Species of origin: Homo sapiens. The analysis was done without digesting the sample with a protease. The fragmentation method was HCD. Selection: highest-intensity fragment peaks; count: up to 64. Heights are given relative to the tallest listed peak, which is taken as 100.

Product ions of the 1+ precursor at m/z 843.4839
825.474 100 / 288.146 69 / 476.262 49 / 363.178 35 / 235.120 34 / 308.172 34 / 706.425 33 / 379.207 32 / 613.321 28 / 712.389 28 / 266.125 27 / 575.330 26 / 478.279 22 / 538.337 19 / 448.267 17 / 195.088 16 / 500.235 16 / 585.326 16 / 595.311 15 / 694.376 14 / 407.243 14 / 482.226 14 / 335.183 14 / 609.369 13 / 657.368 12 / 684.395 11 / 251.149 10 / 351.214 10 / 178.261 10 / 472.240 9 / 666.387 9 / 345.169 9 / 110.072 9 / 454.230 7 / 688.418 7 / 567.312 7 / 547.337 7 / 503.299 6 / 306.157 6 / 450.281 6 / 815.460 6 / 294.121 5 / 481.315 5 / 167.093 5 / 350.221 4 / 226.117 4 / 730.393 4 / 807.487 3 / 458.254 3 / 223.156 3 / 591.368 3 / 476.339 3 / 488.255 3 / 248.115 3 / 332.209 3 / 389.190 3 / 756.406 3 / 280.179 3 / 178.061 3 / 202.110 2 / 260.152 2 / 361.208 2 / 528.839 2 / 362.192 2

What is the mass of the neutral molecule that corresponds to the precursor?
Neutral mass: 842.477 Da; formula: (m/z − 1.00728) × 1.

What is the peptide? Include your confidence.
HPAGHLVL, probability 0.99

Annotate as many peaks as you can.
481.315  y4
538.337  y5
609.369  y6
706.425  y7
235.120  b2
306.157  b3
363.178  b4
500.235  b5
613.321  b6
712.389  b7
345.169  b4-H2O
482.226  b5-H2O
595.311  b6-H2O
694.376  b7-H2O
335.183  a4
472.240  a5
585.326  a6
684.395  a7
825.474  prec-H2O
167.093  internal GH-CO
195.088  internal GH
223.156  internal HL-CO
226.117  internal PAG
251.149  internal HL
266.125  internal AGH
308.172  internal GHL
350.221  internal HLV
379.207  internal AGHL
407.243  internal GHLV
476.262  internal PAGHL
575.330  internal PAGHLV
110.072  imm H